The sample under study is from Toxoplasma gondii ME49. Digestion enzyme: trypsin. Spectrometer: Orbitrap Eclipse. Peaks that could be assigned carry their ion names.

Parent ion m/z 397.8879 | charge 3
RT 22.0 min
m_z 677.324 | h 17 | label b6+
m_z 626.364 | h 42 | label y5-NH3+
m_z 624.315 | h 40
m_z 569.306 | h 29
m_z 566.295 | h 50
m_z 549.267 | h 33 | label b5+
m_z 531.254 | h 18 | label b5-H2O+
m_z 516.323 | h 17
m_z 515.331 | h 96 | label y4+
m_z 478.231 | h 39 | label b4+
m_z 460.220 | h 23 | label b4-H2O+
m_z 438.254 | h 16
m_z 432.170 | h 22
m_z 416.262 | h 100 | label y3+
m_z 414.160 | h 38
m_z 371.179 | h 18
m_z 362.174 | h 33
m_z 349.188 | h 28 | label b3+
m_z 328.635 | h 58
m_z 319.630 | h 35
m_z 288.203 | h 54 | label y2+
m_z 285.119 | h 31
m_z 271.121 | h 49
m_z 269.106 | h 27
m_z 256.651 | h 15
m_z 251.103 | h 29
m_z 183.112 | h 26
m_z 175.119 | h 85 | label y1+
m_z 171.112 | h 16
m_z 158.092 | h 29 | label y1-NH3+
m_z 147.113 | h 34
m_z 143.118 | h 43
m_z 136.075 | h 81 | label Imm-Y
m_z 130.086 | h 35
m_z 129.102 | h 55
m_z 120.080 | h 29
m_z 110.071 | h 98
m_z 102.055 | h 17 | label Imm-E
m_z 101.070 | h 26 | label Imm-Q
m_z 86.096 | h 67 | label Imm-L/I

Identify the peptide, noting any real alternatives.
{"KGYEAQVQLR": "very strong"}

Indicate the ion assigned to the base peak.
The signal at m/z 416.262 corresponds to y3+, namely the last 3 residues (QLR), charge 1+.

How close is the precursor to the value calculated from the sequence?
From the calculated m/z, 397.8875, an error of +0.9 ppm follows.

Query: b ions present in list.
b3, b4, b5 and b6.